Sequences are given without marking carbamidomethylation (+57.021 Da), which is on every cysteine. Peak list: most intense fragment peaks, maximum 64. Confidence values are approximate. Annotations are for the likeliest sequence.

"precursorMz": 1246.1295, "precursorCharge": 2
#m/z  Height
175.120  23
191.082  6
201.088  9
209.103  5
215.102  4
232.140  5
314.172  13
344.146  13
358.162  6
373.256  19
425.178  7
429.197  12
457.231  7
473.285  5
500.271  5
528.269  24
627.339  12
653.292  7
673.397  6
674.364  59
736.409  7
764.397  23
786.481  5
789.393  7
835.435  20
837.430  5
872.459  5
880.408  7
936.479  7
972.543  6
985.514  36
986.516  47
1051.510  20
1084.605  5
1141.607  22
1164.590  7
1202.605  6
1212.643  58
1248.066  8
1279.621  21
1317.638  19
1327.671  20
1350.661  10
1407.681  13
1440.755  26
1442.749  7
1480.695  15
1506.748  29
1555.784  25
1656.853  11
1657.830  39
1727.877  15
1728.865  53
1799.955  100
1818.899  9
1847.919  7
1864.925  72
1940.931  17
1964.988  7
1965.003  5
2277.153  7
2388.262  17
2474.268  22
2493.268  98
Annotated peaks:
175.12 y1
373.26 y3
674.36 y5
789.39 y6
985.51 y8
1141.61 y10
1212.64 y11
1327.67 y12
1440.76 y13
1555.78 y14
1727.88 y16
1864.93 y17
2277.15 y21
215.10 b2
344.15 b3
457.23 b4
528.27 b5
627.34 b6
764.40 b7
835.44 b8
936.48 b9
1051.51 b10
1164.59 b11
1279.62 b12
1350.66 b13
1407.68 b14
1506.75 b15
500.27 a5
209.10 internal HA
314.17 internal ELA
358.16 internal DEL
425.18 internal HATD
429.20 internal DELA
Assignment: VDELAVHATDLDAGVPVDWDVVR
Assignment confidence: 0.99
Other candidates: none
PTMs: none
Elemental formula: C110H171N29O37
Intensity explained: 53%
Cleavages seen: 18 of 22
From protein: Metal-dependent HD superfamily phosphohydrolase (SRIMR7_16130, A0ABY3Z0V7)
Species: Streptomyces rimosus
Neutral mass: 2490.244 Da
Order not shown by the fragments: V1-D2, P16-V17, W19-D20

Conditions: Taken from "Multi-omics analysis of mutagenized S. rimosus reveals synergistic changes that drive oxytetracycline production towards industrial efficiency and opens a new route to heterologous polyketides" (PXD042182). The biological material was derived from Streptomyces rimosus subsp. rimosus. Conditions of this sample: material: cells. The digest was prepared with trypsin. Which instrument? Q Exactive HF. Processing: isotope clusters collapsed and converted to charge 1; other peaks left as measured.